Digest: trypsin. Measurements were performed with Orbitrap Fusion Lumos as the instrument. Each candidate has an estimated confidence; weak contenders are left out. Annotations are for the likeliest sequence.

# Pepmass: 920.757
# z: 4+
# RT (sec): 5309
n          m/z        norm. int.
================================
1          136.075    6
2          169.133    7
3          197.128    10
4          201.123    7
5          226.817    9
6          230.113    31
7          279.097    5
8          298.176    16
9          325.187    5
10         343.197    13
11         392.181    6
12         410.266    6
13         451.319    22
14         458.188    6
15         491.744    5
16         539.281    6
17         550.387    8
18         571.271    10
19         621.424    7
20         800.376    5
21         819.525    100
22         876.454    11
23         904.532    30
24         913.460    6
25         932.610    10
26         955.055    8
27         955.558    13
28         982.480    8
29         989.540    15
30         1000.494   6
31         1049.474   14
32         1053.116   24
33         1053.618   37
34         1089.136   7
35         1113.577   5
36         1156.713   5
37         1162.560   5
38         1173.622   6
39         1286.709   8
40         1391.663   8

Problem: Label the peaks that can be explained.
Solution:
136.075	imm(Y)
169.133	PV-CO internal
197.128	PV internal
201.123	LS internal
230.113	b2
279.097	YD internal
298.176	LPS internal
325.187	b3-H2O
343.197	b3
392.181	LYD internal
410.266	y5^2
451.319	y1
458.188	PSGSE internal
539.281	PGVAVD internal
550.387	y2
571.271	PSGSEL internal
621.424	y3
800.376	b8
819.525	y5
904.532	y15^2
913.460	b9
932.610	y6
955.055	y16^2
955.558	y16^2 iso1
982.480	b10-H2O
1000.494	b10
1053.116	y18^2
1053.618	y18^2 iso1
1113.577	b11
1391.663	b13

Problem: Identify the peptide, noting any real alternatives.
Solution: TQLPSGSELSLYDIAPVTPGVAVDLSHIPTAVK[TMTpro]
How sure: confident, 99%
Other possibilities: none close

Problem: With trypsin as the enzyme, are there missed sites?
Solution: Missed cleavages: none.

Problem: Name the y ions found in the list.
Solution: y1, y2, y3, y5, y6, y15, y16 and y18.

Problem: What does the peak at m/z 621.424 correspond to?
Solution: The ion at m/z 621.424 is y3, corresponding to the last 3 residues (AVK), charge 1+.

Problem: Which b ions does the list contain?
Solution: b2, b3, b8, b9, b10, b11 and b13.